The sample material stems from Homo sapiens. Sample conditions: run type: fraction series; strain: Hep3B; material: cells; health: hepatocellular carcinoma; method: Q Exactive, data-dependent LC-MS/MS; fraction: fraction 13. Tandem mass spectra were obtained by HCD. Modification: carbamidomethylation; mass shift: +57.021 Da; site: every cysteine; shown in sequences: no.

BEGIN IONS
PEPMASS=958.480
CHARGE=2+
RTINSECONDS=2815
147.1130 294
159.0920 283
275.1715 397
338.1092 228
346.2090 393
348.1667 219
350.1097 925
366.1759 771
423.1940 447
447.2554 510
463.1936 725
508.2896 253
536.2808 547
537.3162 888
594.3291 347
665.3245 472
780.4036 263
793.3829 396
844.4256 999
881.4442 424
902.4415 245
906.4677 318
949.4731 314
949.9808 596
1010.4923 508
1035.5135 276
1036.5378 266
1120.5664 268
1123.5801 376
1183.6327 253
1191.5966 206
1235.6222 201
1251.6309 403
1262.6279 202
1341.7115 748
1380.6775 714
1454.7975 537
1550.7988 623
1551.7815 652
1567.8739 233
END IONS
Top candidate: IDHGLEQLETWFTAGAK
Posterior probability: 99%
Elemental formula: C87H130N22O27 | Monoisotopic mass: 1914.9476 Da | Explained intensity: 63% | Cleavages seen: 14 of 16 | From protein: Signal transducer and activator of transcription 2 (STAT2, P52630) | Organism: Homo sapiens | Measured neutral mass: 1914.945 Da | Order taken from the database: I1-D2, G15-A16
Assignments: 844.4256: y15++, 366.1759: b3, 1380.6775: y12, 1550.7988: y14, 949.9808: p-NH3++, 536.2808: b5, 447.2554: y5, 1010.4923: y9, 665.3245: b6, 423.1940: b4, 881.4442: y8, 1251.6309: y11, 275.1715: y3, 793.3829: b7, 346.2090: y4, 1123.5801: y10, 594.3291: y6, 906.4677: b8, 949.4731: p-H2O++, 147.1130: y1, 159.0920: imm W, 1035.5135: b9, 780.4036: y7, 508.2896: a5, 348.1667: b3-H2O